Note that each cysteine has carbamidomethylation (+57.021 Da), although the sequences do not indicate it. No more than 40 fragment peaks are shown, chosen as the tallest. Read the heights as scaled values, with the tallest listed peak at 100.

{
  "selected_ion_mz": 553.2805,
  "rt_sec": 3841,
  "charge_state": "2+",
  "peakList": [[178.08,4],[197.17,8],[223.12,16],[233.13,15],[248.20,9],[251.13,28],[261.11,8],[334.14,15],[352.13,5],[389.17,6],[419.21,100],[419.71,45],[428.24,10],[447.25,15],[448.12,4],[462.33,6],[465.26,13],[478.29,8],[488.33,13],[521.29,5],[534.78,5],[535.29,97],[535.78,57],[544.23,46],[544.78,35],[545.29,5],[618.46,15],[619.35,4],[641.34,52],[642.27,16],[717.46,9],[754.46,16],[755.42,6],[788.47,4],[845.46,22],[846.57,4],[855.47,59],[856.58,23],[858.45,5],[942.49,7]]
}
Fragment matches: y(2) +TK at 248.20, y(4) +MV at 478.29, y(5) +Y at 641.34, y(6) +I at 754.46, y(7) +T at 855.47, y(7)^2+ at 428.24, y(8) +S at 942.49, b(2) +YS at 251.13, b(3) +T at 352.13, b(4) +I at 465.26, b(7) +YMV at 858.45, y(7)-H2O^2+ at 419.21, b(2)-H2O at 233.13, b(3)-H2O at 334.14, b(4)-H2O at 447.25, a(2) at 223.12, precursor-H2O^2+ at 544.23, b(4)-H2O isotope at 448.12, y(5) isotope at 642.27, y(6) isotope at 755.42, y(7) isotope at 856.58
Putative peptide: YSTIYMVTK 99%
Molecular formula: C51H80N10O15S | Calculated mass: 1104.5525 Da | Precursor mass error: -5.5 ppm | Explained intensity: 57% | Backbone bonds with an ion: 6 of 8 | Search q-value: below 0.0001 | Source protein: Clathrin heavy chain linker core motif domain-containing protein (AB1Y20_005213, A0AB34J3M4) | Protein positions: 276-284 | Taxon: Prymnesium parvum | Precursor neutral mass: 1104.546 Da | Order not shown by the fragments: M6-V7, T8-K9

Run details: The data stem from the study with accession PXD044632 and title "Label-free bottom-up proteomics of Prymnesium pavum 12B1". Taxonomy: Prymnesium parvum. Sample conditions: strain: 12B1; material: lyophilized cell pellet; extract: tryptic peptides (urea/SDS lysate). Digestion protease: trypsin. Acquisition: CID on Orbitrap Fusion. MS2 resolution: low (0.5 m/z tolerance).